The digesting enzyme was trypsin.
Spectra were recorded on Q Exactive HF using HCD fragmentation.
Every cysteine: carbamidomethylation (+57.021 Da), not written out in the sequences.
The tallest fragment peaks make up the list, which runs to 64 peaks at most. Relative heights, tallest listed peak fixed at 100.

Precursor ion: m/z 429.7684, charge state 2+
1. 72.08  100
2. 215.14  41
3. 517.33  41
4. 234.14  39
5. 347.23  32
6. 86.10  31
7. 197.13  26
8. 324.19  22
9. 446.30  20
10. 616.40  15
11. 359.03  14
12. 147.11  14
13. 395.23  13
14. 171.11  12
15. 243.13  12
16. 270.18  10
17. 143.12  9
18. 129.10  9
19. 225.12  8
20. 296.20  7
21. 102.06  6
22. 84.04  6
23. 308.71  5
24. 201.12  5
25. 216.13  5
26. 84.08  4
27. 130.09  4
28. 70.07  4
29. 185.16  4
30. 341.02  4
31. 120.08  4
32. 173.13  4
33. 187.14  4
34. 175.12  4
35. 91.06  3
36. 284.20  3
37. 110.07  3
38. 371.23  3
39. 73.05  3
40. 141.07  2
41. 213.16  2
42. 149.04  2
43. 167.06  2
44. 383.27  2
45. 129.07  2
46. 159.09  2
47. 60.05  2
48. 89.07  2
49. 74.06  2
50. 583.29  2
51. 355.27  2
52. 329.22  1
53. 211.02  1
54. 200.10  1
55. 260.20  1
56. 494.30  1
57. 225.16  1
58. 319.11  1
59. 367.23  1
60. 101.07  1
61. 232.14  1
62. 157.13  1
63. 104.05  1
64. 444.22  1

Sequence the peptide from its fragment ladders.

Charge 2+ and m/z 429.7684 put the neutral mass of the precursor at 857.522 Da.

y ladder, starting at 19.018 for water plus a proton, read from the C-terminus:
y1 147.11: +128.09 = K
y2 234.14: +87.03 = S
y3 347.23: +113.09 = L/I
y4 446.30: +99.07 = V
y5 517.33: +71.03 = A
y6 616.40: +99.07 = V
Whole peptide (MH+) minus the last y ion: 242.13 = a gap that could be E + L/I, or K + N

What the steps support is {242.13}VAVLSK; they leave the rest open. L is written for L/I.

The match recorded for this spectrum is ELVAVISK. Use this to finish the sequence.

Gap 242.13 -> EL (242.127)
Peptide mass: 857.522 Da (calculated).

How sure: near certain, 99%
Fragment assignments:
- immonium S, 60.05
- immonium V, 72.08
- immonium E-H2O, 84.04
- immonium K-NH3, 84.08
- immonium L/I, 86.10
- a1, 102.06
- y1-H2O, 129.10
- y1-NH3, 130.09
- internal VA-CO, 143.12
- y1, 147.11
- internal VA, 171.11
- internal IS-CO, 173.13
- internal LV-CO, 185.16
- internal IS, 201.12
- internal LV, 213.16
- a2, 215.14
- y2-H2O, 216.13
- b2-H2O, 225.12
- y2, 234.14
- b2, 243.13
- internal VAV, 270.18
- internal LVA, 284.20
- y6 2+, 308.71
- b3-H2O, 324.19
- y3-H2O, 329.22
- y3, 347.23
- internal AVIS, 371.23
- internal LVAV, 383.27
- b4-H2O, 395.23
- y4, 446.30
- b5-H2O, 494.30
- y5, 517.33
- y6, 616.40